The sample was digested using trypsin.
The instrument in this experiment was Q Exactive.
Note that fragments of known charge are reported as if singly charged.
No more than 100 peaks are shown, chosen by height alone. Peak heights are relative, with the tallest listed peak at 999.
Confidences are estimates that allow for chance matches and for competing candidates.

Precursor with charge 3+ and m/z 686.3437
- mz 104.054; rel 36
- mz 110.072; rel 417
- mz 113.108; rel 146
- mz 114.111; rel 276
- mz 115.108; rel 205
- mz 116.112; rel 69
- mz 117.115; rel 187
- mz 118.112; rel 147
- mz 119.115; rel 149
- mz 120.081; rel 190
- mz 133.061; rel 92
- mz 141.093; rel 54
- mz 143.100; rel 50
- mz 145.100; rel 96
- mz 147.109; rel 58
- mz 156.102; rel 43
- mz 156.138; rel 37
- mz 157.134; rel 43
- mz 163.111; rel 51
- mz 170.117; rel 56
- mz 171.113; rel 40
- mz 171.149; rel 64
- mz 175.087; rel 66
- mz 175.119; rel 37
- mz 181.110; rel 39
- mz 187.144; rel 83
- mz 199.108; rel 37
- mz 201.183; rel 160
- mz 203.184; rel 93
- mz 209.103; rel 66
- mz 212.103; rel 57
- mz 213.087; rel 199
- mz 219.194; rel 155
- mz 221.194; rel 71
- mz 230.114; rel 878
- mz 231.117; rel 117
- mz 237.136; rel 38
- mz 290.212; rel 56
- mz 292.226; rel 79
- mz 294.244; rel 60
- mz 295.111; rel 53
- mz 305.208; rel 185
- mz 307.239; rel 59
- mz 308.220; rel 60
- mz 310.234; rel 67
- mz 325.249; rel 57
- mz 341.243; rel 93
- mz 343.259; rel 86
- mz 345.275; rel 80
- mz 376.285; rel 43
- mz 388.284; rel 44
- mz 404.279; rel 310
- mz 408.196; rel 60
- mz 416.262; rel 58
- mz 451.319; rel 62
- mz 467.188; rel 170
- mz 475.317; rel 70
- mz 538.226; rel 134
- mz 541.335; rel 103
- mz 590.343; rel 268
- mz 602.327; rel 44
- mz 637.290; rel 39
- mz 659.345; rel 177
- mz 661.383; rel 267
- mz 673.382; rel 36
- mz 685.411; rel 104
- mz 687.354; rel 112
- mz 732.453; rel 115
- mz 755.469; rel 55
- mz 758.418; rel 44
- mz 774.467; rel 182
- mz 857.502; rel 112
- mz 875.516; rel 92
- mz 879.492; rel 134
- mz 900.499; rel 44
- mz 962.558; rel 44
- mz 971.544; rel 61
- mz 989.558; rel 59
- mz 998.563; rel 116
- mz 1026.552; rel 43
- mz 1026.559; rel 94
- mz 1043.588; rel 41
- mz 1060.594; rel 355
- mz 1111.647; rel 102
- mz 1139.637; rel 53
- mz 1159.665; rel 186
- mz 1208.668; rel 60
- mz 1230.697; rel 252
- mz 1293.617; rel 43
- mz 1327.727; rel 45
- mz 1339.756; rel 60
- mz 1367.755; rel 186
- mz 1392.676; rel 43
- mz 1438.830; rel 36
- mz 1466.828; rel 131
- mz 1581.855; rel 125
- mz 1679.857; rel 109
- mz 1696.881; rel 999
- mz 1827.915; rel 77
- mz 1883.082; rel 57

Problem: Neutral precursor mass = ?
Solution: Result 2056.009 Da; calc: (m/z − 1.00728) × 3.

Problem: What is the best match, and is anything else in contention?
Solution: (itraq8)-VADALTNAVAHVDDMPN [high, 99%]

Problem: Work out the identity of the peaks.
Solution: 104.054 imm(M), 110.072 imm(H), 113.108 tag reporter, 114.111 tag reporter, 115.108 tag reporter, 116.112 tag reporter, 117.115 tag reporter, 118.112 tag reporter, 119.115 tag reporter, 133.061 y1, 171.113 internal-AV, 181.110 internal-AH-28, 209.103 internal-AH, 212.103 y2-18, 213.087 y2-17, 230.114 y2, 231.117 y2 13C, 237.136 internal-HV, 376.285 a1, 404.279 b1, 467.188 internal-HVDD, 475.317 b2, 590.343 b3, 661.383 b4, 774.467 b5, 857.502 b6-18, 875.516 b6, 971.544 b7-18, 989.558 b7, 1060.594 b8, 1159.665 b9, 1230.697 b10, 1339.756 a11, 1367.755 b11, 1438.830 a12, 1466.828 b12, 1581.855 b13, 1679.857 b14-17, 1696.881 b14, 1827.915 b15

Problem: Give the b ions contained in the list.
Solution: b1, b2, b3, b4, b5, b6, b7, b8, b9, b10, b11, b12, b13, b14 and b15.

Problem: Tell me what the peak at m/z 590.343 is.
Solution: m/z 590.343 is identified as b3, representing the first 3 residues (VAD), charge 1+.

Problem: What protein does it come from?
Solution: Hemoglobin subunit alpha (HBA1, P69905), residues 63 to 79.

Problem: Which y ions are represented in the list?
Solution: y1 and y2.